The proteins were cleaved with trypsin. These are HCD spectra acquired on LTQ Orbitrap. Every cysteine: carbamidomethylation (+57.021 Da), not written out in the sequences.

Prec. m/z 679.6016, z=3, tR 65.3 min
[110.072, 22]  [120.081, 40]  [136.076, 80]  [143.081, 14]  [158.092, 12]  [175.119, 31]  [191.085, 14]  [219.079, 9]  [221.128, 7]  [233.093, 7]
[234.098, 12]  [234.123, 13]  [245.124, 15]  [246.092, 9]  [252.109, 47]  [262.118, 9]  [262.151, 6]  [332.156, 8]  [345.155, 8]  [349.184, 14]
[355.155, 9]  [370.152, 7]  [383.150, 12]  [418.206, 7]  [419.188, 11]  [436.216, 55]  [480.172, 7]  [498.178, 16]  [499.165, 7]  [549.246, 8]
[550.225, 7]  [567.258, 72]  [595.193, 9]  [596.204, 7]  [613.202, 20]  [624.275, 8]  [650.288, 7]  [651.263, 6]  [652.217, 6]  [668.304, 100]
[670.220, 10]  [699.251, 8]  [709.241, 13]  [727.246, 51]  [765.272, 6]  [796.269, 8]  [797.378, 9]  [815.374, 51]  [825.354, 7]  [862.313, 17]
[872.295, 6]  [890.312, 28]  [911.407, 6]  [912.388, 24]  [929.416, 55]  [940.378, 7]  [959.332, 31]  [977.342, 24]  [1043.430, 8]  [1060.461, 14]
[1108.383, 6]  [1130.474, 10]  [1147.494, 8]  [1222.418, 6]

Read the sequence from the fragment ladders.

Precursor m/z 679.6016, charge 3+, neutral mass 2035.783 Da.

y series, reading in from the C-terminus, initial value water plus a proton (19.018):
y1 175.119: +156.101 = R
y2 262.151: +87.032 = S
y3 349.184: +87.033 = S
y4 436.216: +87.032 = S
y5 567.258: +131.042 = M
y6 668.304: +101.046 = T
y7 815.374: +147.070 = F
y8 929.416: +114.042 = N
y9 1060.461: +131.045 = M
y10 1147.494: +87.033 = S
MH+ exceeds the last y ion by 889.30, corresponding to a gap of unknown composition

Series: b; read from: N-terminus; start: a proton (1.007):
b? 252.109: +251.102 = a gap that fits H + N (order open)
b? 383.150: +131.041 = M
b? 498.178: +115.028 = D
b? 613.202: +115.024 = D
b? 670.220: +57.018 = G
b? 727.246: +57.026 = G
b? 890.312: +163.066 = Y
b? 977.342: +87.030 = S
b? 1108.383: +131.041 = M
b? 1222.418: +114.035 = N

Result: {251.102}MDDGGYSMNFTMSSSR, incomplete where a mass is shown.

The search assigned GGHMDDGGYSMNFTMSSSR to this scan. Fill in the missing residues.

251.102 = GGH (calculated 251.102)
Total: 2035.782 Da calculated, 2035.783 Da from the precursor.

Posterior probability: 99%
Matched peaks: immonium H 110.072, immonium F 120.081, immonium Y 136.076, y1-NH3+ 158.092, y1+ 175.119, int SM-CO 191.085, int SM 219.079, b3-H2O+ 234.098, int NF-CO 234.123, y2-NH3+ 245.124, int MN 246.092, b3+ 252.109, int NF 262.118, y2+ 262.151, y3-NH3+ 332.156, y3+ 349.184, a4+ 355.155, b4+ 383.150, y4-H2O+ 418.206, y4-NH3+ 419.188, y4+ 436.216, b5-H2O+ 480.172, b5+ 498.178, int HMDD 499.165, y5-H2O+ 549.246, y5-NH3+ 550.225, y5+ 567.258, b6-H2O+ 595.193, b6+ 613.202, y6-H2O+ 650.288, b7-H2O+ 652.217, y6+ 668.304, b7+ 670.220, a8+ 699.251, b8-H2O+ 709.241, b8+ 727.246, y7+ 815.374, a9+ 862.313, b9-H2O+ 872.295, b9+ 890.312, y8-H2O+ 911.407, y8-NH3+ 912.388, y8+ 929.416, b10-H2O+ 959.332, b10+ 977.342, y9-NH3+ 1043.430, y9+ 1060.461, b11+ 1108.383, y10-NH3+ 1130.474, y10+ 1147.494, b12+ 1222.418